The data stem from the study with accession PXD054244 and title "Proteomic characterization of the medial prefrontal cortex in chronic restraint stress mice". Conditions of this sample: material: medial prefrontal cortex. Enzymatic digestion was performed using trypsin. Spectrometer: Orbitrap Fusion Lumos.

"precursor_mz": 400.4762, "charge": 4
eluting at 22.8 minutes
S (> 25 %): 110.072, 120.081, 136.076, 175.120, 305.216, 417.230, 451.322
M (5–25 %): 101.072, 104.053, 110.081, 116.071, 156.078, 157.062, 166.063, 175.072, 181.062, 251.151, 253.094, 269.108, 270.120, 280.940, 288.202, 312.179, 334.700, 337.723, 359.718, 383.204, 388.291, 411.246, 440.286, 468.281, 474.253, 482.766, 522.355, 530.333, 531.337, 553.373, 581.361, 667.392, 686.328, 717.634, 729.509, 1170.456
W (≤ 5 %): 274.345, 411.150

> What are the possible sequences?
1. [TMTpro]-YLHDNQIVHR	0.99

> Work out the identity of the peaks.
imm(Q) 101.072, imm(H) 110.072, imm(Y) 136.076, y1 175.120, internal LH 251.151, internal HD 253.094, cleaved tag 305.216, y2 312.179, b3++ 359.718, y3 411.246, b4++ 417.230, a1 440.286, b1 468.281, b5++ 474.253, a2 553.373, b2 581.361

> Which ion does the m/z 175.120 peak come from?
For m/z 175.120, the assignment is y1: the last residue (R), charge 1+.

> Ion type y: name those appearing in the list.
y1, y2 and y3.

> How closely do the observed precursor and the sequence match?
m/z calculated: 400.4735. Resulting error: +6.7 ppm.

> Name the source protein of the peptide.
Mitogen-activated protein kinase kinase kinase 5 (Map3k5, O35099), residues 800 to 809.